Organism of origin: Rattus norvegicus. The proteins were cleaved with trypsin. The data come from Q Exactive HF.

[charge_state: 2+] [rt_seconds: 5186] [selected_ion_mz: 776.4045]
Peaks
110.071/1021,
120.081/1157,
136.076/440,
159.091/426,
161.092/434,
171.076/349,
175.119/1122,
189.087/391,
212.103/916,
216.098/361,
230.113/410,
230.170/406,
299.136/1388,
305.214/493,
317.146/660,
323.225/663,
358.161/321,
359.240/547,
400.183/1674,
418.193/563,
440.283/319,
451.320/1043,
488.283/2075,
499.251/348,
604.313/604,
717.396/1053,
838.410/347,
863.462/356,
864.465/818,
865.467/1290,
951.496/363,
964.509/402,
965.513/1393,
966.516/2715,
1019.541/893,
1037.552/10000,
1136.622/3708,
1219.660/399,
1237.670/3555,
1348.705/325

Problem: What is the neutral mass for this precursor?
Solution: (m/z − 1.00728) × 2 = 1550.794 Da.

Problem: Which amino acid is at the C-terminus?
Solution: R (arginine).

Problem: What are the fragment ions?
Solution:
  175.119 y1
  359.240 y3
  488.283 y4
  863.462 y7
  964.509 y8
  189.087 b2
  317.146 b3
  418.193 b4
  171.076 b2-H2O
  299.136 b3-H2O
  400.183 b4-H2O
  499.251 b5-H2O
  161.092 a2
  358.161 internal LDE
  120.081 immonium F

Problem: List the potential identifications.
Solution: TSQTVATFLDELAR (99%)

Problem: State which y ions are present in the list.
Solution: y1, y3, y4, y7 and y8.